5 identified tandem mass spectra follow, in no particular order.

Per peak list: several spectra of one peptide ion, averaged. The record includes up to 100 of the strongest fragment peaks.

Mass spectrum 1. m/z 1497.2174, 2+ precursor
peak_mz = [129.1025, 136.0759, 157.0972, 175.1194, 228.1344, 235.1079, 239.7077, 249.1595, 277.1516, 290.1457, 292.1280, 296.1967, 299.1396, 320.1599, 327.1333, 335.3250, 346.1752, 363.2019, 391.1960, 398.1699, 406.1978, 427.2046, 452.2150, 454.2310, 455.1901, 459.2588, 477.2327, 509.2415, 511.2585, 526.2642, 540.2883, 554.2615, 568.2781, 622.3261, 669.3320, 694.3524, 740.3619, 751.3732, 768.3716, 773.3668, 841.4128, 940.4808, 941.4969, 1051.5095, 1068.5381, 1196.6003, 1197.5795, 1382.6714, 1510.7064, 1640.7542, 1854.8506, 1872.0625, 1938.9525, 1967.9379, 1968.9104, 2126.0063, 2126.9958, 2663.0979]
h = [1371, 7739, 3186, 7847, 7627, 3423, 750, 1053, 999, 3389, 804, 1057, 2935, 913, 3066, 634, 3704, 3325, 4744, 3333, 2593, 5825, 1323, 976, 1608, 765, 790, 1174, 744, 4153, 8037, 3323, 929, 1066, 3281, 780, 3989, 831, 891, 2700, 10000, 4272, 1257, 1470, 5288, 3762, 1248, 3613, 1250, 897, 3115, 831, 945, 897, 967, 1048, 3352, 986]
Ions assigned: y(7) = 841.4128, y(4) = 540.2883, y(1) = 175.1194, imm(Y) = 136.0759, b(3) = 228.1344, y(3) = 427.2046, y(9) = 1068.5381, b(4) = 391.1960, y(8) = 940.4808, a(5) = 526.2642, y(6) = 740.3619, y(10) = 1196.6003, y(11) = 1382.6714, int. AY = 235.1079, y(2) = 290.1457, y(18) = 2126.9958, int. AYY = 398.1699, a(4) = 363.2019, b(5) = 554.2615, y(5) = 669.3320, b(2) = 157.0972, int. YY = 327.1333, int. YY-CO = 299.1396, int. YIE = 406.1978, y(9)-NH3 = 1051.5095, a(2) = 129.1025, y(8) M+1 = 941.4969, y(12) = 1510.7064, int. YI-CO = 249.1595, int. YI = 277.1516, y(16) = 1968.9104, int. YIEA = 477.2327, int. AYYI = 511.2585
Peptide matches:
  GVAYYIEAGTLTN[Deamidated]EQWQQVTAELHDR: very high
Modified residues: deamidation on N13

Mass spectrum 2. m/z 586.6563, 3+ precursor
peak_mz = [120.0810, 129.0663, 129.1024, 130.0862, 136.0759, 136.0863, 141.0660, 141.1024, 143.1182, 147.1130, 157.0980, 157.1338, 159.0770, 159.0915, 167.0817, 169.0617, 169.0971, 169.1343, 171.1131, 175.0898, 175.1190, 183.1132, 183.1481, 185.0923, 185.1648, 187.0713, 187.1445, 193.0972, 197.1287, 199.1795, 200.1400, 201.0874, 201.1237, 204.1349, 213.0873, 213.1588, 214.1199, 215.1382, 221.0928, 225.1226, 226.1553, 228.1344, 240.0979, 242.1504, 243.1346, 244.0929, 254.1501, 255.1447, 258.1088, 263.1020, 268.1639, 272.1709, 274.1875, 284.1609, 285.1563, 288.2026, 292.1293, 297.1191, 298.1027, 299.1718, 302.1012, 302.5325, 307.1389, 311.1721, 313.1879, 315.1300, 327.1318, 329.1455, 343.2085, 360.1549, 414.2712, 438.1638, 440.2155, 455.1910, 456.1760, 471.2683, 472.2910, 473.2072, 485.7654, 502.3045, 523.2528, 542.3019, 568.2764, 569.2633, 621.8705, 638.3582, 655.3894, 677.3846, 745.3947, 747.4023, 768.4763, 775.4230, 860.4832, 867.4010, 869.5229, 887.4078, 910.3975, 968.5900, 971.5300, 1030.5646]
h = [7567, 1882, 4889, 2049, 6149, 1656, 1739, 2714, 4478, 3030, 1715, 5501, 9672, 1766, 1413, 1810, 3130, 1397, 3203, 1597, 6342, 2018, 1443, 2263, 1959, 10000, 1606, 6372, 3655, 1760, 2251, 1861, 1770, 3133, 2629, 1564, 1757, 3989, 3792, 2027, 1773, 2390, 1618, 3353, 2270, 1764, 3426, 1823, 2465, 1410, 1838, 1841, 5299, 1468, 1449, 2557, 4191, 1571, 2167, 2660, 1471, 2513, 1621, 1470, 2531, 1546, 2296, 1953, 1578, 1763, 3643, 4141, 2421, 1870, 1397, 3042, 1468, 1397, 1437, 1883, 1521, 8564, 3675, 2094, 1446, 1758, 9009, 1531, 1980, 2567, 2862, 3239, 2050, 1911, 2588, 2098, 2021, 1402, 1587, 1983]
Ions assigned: y(6) = 655.3894, y(5) = 542.3019, a(2) = 193.0972, y(1) = 175.1190, imm(Y) = 136.0759, b(3) = 292.1293, b(2) = 221.0928, int. ALG = 242.1504, y(4) = 471.2683, y(7) = 768.4763, y(8) = 869.5229, int. IAQ = 313.1879, int. NVD = 329.1455, y(2) = 272.1709, y(2)-NH3 = 255.1447, y(6)-NH3 = 638.3582, y(3) = 343.2085, y(13)^2 = 677.3846, int. LGN = 285.1563, y(9) = 968.5900
Peptide matches:
  GYALGNVDVTIIAQAPR: very high
Modified residues: none

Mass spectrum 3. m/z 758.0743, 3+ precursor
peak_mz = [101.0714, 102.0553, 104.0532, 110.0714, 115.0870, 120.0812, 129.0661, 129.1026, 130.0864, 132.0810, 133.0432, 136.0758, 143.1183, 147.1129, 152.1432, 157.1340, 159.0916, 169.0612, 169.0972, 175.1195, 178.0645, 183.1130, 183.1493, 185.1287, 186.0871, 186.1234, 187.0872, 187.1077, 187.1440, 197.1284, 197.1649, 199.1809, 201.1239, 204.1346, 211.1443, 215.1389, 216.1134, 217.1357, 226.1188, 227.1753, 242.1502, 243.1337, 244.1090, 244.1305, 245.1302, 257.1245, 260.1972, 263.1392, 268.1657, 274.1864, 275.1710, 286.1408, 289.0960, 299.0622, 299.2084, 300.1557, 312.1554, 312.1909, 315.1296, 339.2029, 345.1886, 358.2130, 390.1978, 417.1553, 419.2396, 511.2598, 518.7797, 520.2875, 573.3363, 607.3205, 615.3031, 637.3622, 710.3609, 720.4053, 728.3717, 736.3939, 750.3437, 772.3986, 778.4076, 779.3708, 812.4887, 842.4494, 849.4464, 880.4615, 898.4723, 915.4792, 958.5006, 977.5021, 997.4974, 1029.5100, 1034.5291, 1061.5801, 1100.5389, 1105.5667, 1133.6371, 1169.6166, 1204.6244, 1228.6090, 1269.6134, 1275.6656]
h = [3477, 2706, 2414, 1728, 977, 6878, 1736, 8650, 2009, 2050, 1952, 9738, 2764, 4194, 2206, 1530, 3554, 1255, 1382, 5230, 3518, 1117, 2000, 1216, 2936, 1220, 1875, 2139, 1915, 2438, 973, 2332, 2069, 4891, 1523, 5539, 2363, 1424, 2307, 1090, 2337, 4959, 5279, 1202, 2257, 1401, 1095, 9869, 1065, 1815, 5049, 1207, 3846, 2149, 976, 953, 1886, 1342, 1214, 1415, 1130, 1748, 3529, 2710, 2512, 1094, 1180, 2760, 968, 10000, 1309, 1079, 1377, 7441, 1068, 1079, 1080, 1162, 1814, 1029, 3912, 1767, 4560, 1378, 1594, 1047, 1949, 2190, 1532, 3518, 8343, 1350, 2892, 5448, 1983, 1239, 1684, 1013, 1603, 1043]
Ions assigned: y(5) = 607.3205, y(2) = 263.1392, y(9) = 1034.5291, y(6) = 720.4053, imm(F) = 120.0812, y(10) = 1105.5667, b(2) = 244.1090, y(7) = 849.4464, imm(W) = 159.0916, imm(Q) = 101.0714, y(4) = 520.2875, imm(E) = 102.0553, y(3) = 419.2396, a(2) = 216.1134, int. AVA = 242.1502, y(2)-H2O = 245.1302, y(8) = 977.5021, y(11) = 1204.6244, b(9) = 898.4723, int. AGQ = 257.1245, b(9)-H2O = 880.4615, b(7)-H2O = 710.3609, int. GQE = 315.1296, int. STR = 345.1886, b(7) = 728.3717, y(12) = 1275.6656
Peptide matches:
  GWGQSVIIGVAVAGQEISTRPF: very high
Modified residues: none

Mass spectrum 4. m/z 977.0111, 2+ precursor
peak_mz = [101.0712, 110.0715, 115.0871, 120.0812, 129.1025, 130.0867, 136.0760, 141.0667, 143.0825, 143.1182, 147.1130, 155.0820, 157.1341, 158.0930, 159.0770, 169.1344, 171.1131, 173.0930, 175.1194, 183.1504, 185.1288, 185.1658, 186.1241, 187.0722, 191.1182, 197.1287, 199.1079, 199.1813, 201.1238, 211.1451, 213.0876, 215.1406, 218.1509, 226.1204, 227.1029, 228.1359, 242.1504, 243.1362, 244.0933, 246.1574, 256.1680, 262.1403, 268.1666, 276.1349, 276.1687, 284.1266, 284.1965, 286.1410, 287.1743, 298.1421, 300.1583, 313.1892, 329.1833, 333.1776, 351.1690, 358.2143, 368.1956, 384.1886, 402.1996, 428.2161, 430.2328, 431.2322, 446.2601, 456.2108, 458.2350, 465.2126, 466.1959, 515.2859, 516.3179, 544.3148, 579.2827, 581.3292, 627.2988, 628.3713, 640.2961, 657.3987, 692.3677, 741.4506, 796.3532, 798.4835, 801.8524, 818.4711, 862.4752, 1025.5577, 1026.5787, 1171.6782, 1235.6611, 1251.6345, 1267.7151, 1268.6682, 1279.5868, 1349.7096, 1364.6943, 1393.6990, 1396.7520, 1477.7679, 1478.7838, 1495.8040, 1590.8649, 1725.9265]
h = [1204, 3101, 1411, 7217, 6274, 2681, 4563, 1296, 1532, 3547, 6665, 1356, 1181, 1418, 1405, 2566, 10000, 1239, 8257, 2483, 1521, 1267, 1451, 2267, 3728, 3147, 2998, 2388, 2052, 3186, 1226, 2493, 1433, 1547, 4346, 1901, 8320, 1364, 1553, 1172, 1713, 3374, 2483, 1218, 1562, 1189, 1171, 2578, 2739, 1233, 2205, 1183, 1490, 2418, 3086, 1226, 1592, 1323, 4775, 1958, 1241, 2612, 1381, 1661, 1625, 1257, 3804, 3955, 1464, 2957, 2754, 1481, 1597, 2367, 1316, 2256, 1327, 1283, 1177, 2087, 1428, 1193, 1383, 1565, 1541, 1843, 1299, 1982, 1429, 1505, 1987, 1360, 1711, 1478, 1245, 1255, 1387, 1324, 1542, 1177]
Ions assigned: b(2) = 171.1131, b(3) = 242.1504, imm(F) = 120.0812, y(1) = 147.1130, y(1)-H2O = 129.1025, y(4)-CH4SO = 402.1996, imm(Y) = 136.0760, y(5)-CH4SO = 515.2859, y(4) = 466.1959, a(2) = 143.1182, y(3) = 351.1690, int. PIYGL = 544.3148, y(5) = 579.2827, y(3)-CH4SO = 287.1743, y(1)-NH3 = 130.0867, int. PIYG = 431.2322, int. LN[Deamidated]G = 286.1410, y(6)-CH4SO = 628.3713, int. PIYGLI = 657.3987, y(8)-CH4SO = 798.4835, y(11)-CH4SO = 1171.6782, y(8) = 862.4752, y(12) = 1349.7096, y(6) = 692.3677, y(11) = 1235.6611, y(7)-CH4SO = 741.4506, y(2)-H2O = 276.1349, int. GLI = 284.1965
Peptide matches:
  GLAFASGNPIYGLILN[Deamidated]GM[Oxidation]K: high
Modified residues: deamidation on N16 and oxidation on M18

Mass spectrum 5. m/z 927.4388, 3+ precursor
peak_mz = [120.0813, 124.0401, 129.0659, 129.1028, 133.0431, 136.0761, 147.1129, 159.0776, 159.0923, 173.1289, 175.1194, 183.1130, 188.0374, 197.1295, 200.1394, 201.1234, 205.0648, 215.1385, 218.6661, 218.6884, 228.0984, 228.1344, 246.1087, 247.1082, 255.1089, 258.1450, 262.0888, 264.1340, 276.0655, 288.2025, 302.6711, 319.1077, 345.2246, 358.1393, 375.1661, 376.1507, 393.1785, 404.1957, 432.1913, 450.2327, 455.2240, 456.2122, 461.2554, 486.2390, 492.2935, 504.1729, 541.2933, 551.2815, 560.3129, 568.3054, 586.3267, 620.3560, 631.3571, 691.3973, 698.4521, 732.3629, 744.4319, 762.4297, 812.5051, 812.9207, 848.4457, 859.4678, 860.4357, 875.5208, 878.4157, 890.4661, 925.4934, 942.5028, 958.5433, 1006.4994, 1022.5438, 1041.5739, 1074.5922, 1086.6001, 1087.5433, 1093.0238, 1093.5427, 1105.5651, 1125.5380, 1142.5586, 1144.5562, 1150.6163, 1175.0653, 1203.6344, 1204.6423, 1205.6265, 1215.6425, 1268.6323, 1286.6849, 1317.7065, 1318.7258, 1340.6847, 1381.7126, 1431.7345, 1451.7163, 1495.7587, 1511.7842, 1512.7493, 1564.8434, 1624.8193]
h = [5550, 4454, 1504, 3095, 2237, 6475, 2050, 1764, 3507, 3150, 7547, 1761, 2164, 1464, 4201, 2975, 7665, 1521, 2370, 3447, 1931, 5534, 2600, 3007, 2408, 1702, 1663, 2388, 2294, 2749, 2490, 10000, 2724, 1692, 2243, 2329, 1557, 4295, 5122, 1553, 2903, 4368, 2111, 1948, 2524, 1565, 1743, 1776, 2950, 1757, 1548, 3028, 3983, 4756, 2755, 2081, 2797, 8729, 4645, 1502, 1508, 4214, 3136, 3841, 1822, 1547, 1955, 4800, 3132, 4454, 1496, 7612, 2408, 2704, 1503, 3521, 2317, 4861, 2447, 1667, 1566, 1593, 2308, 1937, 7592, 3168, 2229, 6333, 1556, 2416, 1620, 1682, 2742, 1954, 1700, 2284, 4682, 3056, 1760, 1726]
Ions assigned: b(3) = 319.1077, b(2) = 205.0648, y(1) = 175.1194, imm(Y) = 136.0761, imm(F) = 120.0813, b(4) = 432.1913, y(7) = 812.5051, y(18)-H2O^2 = 1006.4994, a(4) = 404.1957, y(13) = 1512.7493, y(6) = 698.4521, y(2) = 288.2025, y(20)^2 = 1125.5380, b(3)-CH4SO = 255.1089, y(9) = 1074.5922, y(20)-CH4SO^2 = 1093.5427, y(21)^2 = 1175.0653, int. M[Oxidation]NL = 375.1661, y(10) = 1203.6344, y(11) = 1340.6847
Peptide matches:
  GM[Oxidation]NLVGYDAM[Oxidation]AIGN[Deamidated]HEFDNPLTVLR: very high
Modified residues: oxidation on M2, oxidation on M10 and deamidation on N14

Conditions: The material is from Escherichia coli. Fragmentation | HCD.